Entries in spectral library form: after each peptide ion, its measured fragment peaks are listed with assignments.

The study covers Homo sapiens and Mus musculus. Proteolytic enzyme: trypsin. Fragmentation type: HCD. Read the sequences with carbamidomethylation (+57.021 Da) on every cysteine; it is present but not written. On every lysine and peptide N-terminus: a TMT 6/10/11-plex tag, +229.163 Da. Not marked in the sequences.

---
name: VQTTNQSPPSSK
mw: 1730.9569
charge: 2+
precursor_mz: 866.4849
mass_to_charge: [110.692,113.021,173.150,176.159,178.305,188.159,190.418,230.169,247.615,301.242,329.238,376.275,457.296,463.306,486.110,545.155,550.338,558.341,587.318,590.319,647.391,659.394,726.436,729.406,744.442,773.435,790.458,802.438,807.449,831.474,857.485,873.506,901.491,920.073,959.536,960.512,971.501,988.523,1174.649,1574.781,1576.823,1663.172]
I: [3,2,4,6,5,7,4,100,4,24,36,32,29,12,6,5,7,17,7,6,23,8,5,4,88,16,10,8,9,27,6,7,20,4,5,10,7,22,6,8,6,5]
ion: [null,null,null,null,null,null,null,"whole tag",null,"a1","b1","y1","b2","y2",null,null,"y3","b3",null,null,"y4","b4","y5-H2O",null,"y5","b5",null,null,null,"y6","prec-H2O²⁺",null,"b6",null,"y7",null,"b7-NH3","b7",null,null,null,null]
Probability: 0.99

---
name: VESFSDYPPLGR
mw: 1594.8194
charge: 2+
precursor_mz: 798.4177
mass_to_charge: [110.071,112.087,120.080,136.075,156.076,157.108,158.092,172.107,173.149,175.119,175.156,176.159,183.149,186.152,188.159,195.112,211.144,213.098,215.114,229.166,230.170,232.140,233.128,261.123,280.202,285.192,301.244,308.198,329.239,330.235,358.179,358.229,365.218,371.164,372.172,376.277,382.245,383.230,425.251,430.286,442.277,458.281,460.224,477.302,479.298,497.314,504.744,505.294,517.318,521.320,522.304,527.304,539.330,545.313,547.271,548.198,577.779,633.354,642.360,651.365,664.388,674.378,684.378,685.366,692.382,702.393,703.527,705.350,712.386,742.424,761.398,765.371,779.414,783.409,789.412,796.439,800.397,817.419,822.454,823.471,876.430,893.427,894.440,904.453,1029.509,1030.532,1039.500,1051.519,1057.504,1111.623,1138.552,1154.562,1249.582,1267.596,1366.659,1420.678,1423.683,1437.697,1438.700,1441.708]
I: [3,1,3,11,5,1,2,1,3,17,1,3,2,2,3,1,2,3,2,1,50,5,3,3,1,1,20,4,21,4,1,9,3,1,1,2,8,4,4,6,8,20,3,2,15,1,1,5,3,1,19,2,28,12,1,1,1,4,2,2,4,1,4,6,7,100,1,3,1,2,1,1,5,1,5,1,1,2,4,1,4,2,85,4,6,1,1,4,23,2,12,2,2,13,5,4,3,8,24,12]
ion: [null,"immonium R-NH3","immonium F","immonium Y",null,"y1-H2O","y1-NH3",null,null,"y1",null,null,"internal PL-CO",null,null,"internal PP","internal PL",null,"y2-NH3",null,"whole tag","y2","internal YP-CO","internal YP",null,null,"a1","internal PPL","b1",null,"internal YPP",null,"internal PPLG",null,null,null,null,null,"y4-NH3","a2","y4","b2",null,null,null,null,null,null,"a3",null,"y5-NH3","b3-H2O","y5","b3",null,null,null,null,null,null,"a4","b4-H2O",null,"y6-NH3","b4","y6",null,null,null,null,"b5-H2O",null,"b5",null,"prec-H2O²⁺",null,"y7-NH3","y7",null,null,"b6-H2O",null,"b6","y8","a7",null,"b7-H2O","y9","b7",null,"y10","b8","y11-H2O","y11",null,null,null,null,null,null]
Probability: 0.99

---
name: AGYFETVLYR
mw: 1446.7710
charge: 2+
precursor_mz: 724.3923
mass_to_charge: [110.071,120.080,136.075,156.076,157.076,158.092,173.149,175.118,176.159,185.070,186.152,188.159,206.092,212.102,213.086,230.169,248.180,270.159,273.212,281.126,288.201,298.153,301.206,315.258,321.156,326.144,331.216,338.181,343.253,345.196,348.204,358.227,376.274,377.708,400.745,407.742,421.738,430.250,432.227,434.241,440.724,456.337,468.259,475.343,485.770,489.358,493.293,505.184,519.260,521.291,549.319,550.339,589.383,651.381,652.372,654.330,668.377,669.363,677.408,682.323,702.381,703.424,715.381,715.899,751.440,781.461,797.398,800.480,801.383,801.496,829.391,854.438,870.458,880.436,896.530,898.446,913.563,927.479,928.462,929.479,960.522,979.491,993.540,997.513,1057.495,1074.526,1088.584,1090.551,1106.616,1110.599,1147.573,1161.576,1218.609,1219.623,1273.635,1289.642,1290.645,1291.665,1293.663,1294.693]
I: [4,5,6,6,3,2,2,14,3,100,2,3,2,2,2,46,6,5,8,2,6,5,5,6,4,2,2,2,11,22,4,3,19,2,3,2,3,2,2,2,2,9,3,4,2,3,3,2,3,6,2,2,4,4,4,3,4,2,2,8,2,5,2,2,2,5,7,22,3,3,12,2,2,4,3,10,19,3,7,2,2,2,11,7,5,19,2,2,4,5,5,2,3,3,2,8,18,9,9,3]
ion: [null,"immonium F","immonium Y",null,null,"y1-NH3",null,"y1",null,null,null,null,null,null,null,"whole tag",null,null,"a1",null,null,null,"b1",null,"y2-NH3",null,null,"y2",null,null,null,"b2",null,null,null,null,null,null,null,"y3-NH3",null,null,null,null,null,null,"a3",null,null,"b3",null,null,null,"y5",null,null,null,null,null,null,null,null,"prec-H2O²⁺",null,null,null,"b5",null,null,null,null,null,null,"b6-H2O",null,"b6",null,null,null,null,null,null,null,"b7",null,null,null,"y8",null,"b8","y9",null,null,null,null,null,null,null,null,null]
Probability: 0.99